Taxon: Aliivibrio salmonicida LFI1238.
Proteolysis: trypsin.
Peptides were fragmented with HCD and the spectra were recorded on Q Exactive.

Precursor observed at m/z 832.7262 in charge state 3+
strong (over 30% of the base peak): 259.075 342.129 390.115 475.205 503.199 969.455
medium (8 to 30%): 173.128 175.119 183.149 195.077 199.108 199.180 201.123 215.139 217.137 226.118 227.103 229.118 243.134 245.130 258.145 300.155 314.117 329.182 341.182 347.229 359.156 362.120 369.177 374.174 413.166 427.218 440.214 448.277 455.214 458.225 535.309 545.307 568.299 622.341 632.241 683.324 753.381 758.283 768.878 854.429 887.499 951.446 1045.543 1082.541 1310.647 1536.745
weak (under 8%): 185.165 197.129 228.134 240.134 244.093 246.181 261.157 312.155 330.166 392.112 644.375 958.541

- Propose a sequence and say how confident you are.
  (pyro)-QM(ox)MIESGIAPEDLLDTMSSTTVK
Match confidence: 95%

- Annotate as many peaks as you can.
  y2 at 246.181, y3 at 347.229, y4 at 448.277, y5 at 535.309, y6 at 622.341, y7 at 753.381, y8 at 854.429, y9 at 969.455, y10 at 1082.541, y12 at 1310.647, y14 at 1536.745, y14^2 at 768.878, b2 at 259.075, b3 at 390.115, b4 at 503.199, b5 at 632.241, y9-H2O at 951.446, b2-CH4SO at 195.077, b7-H2O at 758.283, a3 at 362.120, a4 at 475.205, TV-CO internal at 173.128, PE-CO internal at 199.108, TV internal at 201.123, IE-CO internal at 215.139, MI-CO internal at 217.137, PE internal at 227.103, DL internal at 229.118, SGI-H2O internal at 240.134, IE internal at 243.134, MI internal at 245.130, SGI internal at 258.145, IES-H2O internal at 312.155, SGIA internal at 329.182, IES internal at 330.166, PED internal at 342.129, MIE internal at 374.174, APED internal at 413.166, PEDL internal at 455.214, PEDLL internal at 568.299, PEDLLD internal at 683.324

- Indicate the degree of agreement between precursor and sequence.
  The m/z should be 832.7233 in theory, so the error is +3.5 ppm.